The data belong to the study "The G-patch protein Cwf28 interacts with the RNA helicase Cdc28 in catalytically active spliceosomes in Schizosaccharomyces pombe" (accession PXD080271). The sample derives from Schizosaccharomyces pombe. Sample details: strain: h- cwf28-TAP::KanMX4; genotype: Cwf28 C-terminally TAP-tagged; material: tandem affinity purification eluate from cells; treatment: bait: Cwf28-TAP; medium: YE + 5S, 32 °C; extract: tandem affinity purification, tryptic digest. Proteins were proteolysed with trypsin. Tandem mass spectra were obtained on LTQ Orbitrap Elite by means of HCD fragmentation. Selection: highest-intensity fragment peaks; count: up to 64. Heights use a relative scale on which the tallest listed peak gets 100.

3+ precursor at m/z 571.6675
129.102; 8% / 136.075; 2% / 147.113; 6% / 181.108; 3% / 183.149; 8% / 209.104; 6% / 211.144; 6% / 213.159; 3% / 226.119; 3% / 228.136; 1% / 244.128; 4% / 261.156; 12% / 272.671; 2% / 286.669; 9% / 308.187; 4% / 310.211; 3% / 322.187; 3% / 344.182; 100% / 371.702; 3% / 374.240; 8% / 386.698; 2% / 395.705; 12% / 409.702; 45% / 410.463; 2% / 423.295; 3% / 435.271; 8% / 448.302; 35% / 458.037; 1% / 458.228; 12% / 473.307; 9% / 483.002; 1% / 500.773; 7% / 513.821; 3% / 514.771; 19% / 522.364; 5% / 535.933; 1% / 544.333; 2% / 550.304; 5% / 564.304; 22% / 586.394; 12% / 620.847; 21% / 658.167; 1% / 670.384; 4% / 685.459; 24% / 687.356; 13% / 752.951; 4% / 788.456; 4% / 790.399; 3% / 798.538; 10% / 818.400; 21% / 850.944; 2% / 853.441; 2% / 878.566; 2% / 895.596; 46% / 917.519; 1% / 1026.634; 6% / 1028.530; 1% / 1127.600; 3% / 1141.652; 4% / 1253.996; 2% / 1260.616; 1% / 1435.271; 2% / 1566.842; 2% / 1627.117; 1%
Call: HAILHDMPIVLVLNK (high, 99%)
Mods: none | Elemental formula: C79H133N21O19S | Error: -0.0 ppm | Intensity explained: 89% | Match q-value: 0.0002
Explained peaks: y1-H2O+ 129.10, y1+ 147.11, a2+ 181.11, int. PI-CO 183.15, b2+ 209.10, int. PI 211.14, int. IV 213.16, int. LN 228.14, y2-NH3+ 244.13, y2+ 261.16, b5++ 286.67, int. PIV 310.21, b3+ 322.19, b6++ 344.18, y3+ 374.24, b7++ 409.70, int. PIVL 423.30, b4+ 435.27, y8++ 448.30, b8++ 458.23, y4+ 473.31, y9++ 513.82, b9++ 514.77, int. PIVLV 522.36, b10++ 564.30, y5+ 586.39, b11++ 620.85, b12++ 670.38, y6+ 685.46, b6+ 687.36, y13++ 752.95, a7+ 790.40, y7+ 798.54, b7+ 818.40, y8-NH3+ 878.57, y8+ 895.60, y9+ 1026.63, b9+ 1028.53, b10+ 1127.60, y10+ 1141.65